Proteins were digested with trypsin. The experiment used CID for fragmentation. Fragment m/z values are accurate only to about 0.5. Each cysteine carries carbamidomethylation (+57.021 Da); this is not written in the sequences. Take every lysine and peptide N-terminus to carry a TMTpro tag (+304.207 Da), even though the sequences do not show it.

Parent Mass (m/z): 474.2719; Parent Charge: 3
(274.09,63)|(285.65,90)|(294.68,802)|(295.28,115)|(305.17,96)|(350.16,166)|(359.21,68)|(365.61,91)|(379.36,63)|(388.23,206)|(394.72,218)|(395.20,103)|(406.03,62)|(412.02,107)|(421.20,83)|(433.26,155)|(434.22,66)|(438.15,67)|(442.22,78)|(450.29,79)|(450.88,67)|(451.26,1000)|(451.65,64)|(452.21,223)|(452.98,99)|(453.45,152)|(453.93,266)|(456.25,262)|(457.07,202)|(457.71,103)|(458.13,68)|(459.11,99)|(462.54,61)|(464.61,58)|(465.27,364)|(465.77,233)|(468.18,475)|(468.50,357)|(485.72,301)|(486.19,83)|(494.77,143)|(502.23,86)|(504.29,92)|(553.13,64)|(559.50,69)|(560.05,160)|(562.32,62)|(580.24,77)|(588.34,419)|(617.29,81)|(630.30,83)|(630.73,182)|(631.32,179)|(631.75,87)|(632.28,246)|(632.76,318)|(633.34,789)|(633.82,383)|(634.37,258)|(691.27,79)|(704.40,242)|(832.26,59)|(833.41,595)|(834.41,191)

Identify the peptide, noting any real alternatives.
* QAEAEHK, 0.99

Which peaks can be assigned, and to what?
{"y1": 451.26, "y2++": 294.68, "b3": 633.34, "b5": 833.41, "precursor-H2O+++": 468.18, "y2": 588.34, "b6++": 485.72, "b4": 704.40, "y4++": 394.72, "b5 M+1": 834.41, "b1": 433.26, "y6++": 494.77, "b2": 504.29, "y5-H2O++": 450.29, "y3++": 359.21}

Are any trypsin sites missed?
No site was missed.

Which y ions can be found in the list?
y1, y2, y3, y4 and y6.

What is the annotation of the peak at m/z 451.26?
The peak at m/z 451.26 is the ion y1, which here means the last residue (K), charge 1+.